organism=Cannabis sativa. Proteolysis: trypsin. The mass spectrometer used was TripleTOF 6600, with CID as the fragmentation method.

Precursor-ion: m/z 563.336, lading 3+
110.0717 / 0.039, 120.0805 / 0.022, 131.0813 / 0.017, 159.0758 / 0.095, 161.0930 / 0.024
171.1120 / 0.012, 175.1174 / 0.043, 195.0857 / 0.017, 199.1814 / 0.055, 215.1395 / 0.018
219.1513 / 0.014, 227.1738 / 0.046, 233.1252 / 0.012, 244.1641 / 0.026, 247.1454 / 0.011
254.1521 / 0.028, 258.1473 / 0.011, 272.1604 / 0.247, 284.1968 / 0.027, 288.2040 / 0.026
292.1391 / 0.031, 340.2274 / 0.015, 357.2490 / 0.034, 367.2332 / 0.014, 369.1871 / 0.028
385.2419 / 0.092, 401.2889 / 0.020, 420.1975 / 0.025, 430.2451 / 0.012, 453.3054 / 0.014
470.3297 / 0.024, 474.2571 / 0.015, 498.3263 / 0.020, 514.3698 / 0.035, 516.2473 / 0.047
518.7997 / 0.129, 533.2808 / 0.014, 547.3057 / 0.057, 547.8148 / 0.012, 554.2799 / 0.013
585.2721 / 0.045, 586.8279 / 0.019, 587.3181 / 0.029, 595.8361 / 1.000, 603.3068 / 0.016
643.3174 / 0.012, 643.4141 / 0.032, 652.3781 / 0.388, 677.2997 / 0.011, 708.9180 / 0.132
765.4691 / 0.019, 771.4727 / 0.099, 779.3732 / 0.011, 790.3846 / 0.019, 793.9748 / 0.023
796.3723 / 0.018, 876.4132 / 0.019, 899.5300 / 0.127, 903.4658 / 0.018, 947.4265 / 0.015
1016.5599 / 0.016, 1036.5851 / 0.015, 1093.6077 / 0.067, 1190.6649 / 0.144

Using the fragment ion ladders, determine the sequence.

The precursor is at m/z 563.336, its charge is 3+, and its neutral mass is 1686.986 Da.

With water plus a proton (19.018) as the starting point, the y ladder from the C-terminus reads:
y1 175.1174: +156.0996 = R
y2 288.2040: +113.0866 = L/I
y3 401.2889: +113.0849 = L/I
y4 514.3698: +113.0809 = L/I
y5 643.4141: +129.0443 = E
y6 771.4727: +128.0586 = Q
y7 899.5300: +128.0573 = Q
y8 1036.5851: +137.0551 = H
y9 1093.6077: +57.0226 = G
y10 1190.6649: +97.0572 = P
What remains between the final y ion and the whole peptide (MH+)? 497.33 = an unread stretch

Take a proton (1.007) as the start and read the b series from the N-terminus:
b2 159.0758: +158.0685 = perhaps A + S, or G + T (order unknown)
b3 272.1604: +113.0846 = L/I
b4 385.2419: +113.0815 = L/I
b5 498.3263: +113.0844 = L/I

The steps fix (158.0685 Da)LLLPGHQQELLLR, where a mass stands for residues that they leave open. L = Leu or Ile.

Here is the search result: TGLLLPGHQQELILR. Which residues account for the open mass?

- TG: calculated 158.069, observed 158.0685
The peptide's calculated mass is 1686.978 Da.

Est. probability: 0.99
Ions assigned: 110.0717 is immonium H, 131.0813 is a2, 159.0758 is b2, 171.1120 is GL internal, 175.1174 is y1, 195.0857 is GH internal, 199.1814 is LL-CO internal, 227.1738 is LL internal, 244.1641 is a3, 254.1521 is b3-H2O, 272.1604 is b3, 284.1968 is GLL internal, 288.2040 is y2, 292.1391 is PGH internal, 357.2490 is a4, 367.2332 is b4-H2O, 385.2419 is b4, 401.2889 is y3, 420.1975 is PGHQ internal, 498.3263 is b5, 514.3698 is y4, 518.7997 is y8^2+, 547.3057 is y9^2+, 586.8279 is y10-H2O^2+, 587.3181 is y10-NH3^2+, 595.8361 is y10^2+, 643.4141 is y5, 652.3781 is y11^2+, 677.2997 is PGHQQE internal, 708.9180 is y12^2+, 765.4691 is y13^2+, 771.4727 is y6, 793.9748 is y14^2+, 899.5300 is y7, 1036.5851 is y8, 1093.6077 is y9, 1190.6649 is y10